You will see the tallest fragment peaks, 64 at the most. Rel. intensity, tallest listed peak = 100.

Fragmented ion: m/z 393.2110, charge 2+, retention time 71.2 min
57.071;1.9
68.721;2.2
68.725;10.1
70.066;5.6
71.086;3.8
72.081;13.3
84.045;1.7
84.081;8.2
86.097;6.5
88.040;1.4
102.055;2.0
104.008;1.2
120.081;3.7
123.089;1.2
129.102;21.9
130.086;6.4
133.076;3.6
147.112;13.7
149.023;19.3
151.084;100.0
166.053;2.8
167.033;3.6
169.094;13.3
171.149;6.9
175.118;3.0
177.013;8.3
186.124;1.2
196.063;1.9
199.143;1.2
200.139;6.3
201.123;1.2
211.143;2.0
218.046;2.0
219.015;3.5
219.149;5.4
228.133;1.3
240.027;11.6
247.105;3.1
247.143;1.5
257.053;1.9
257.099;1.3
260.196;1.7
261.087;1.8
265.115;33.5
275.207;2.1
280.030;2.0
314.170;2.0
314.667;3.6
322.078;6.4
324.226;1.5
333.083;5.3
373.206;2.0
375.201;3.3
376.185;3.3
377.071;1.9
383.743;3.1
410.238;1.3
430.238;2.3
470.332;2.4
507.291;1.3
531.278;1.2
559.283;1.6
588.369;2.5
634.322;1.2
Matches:
* APQLNDK	favoured, 75%
* something unlisted	outside chance, 25%
Precursor neutral mass: 784.407 Da
Annotation: 70.066 -> P immonium, 84.045 -> Q-NH3 immonium, 84.081 -> K-NH3 immonium, 86.097 -> L/I immonium, 88.040 -> D immonium, 129.102 -> y(1)-H2O, 130.086 -> y(1)-NH3, 147.112 -> y(1), 151.084 -> b(2)-H2O, 169.094 -> b(2), 376.185 -> y(3), 410.238 -> b(4)

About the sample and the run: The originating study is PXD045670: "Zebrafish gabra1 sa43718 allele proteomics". The origin of the sample is Danio rerio. TCA precipitation, PreOmics iST tryptic digestion, C18 nanoLC (180 min gradient), Q Exactive Plus DDA top10 positive mode, label-free spectral counts. Experimental condition: material: whole brain homogenate. Enzyme: trypsin.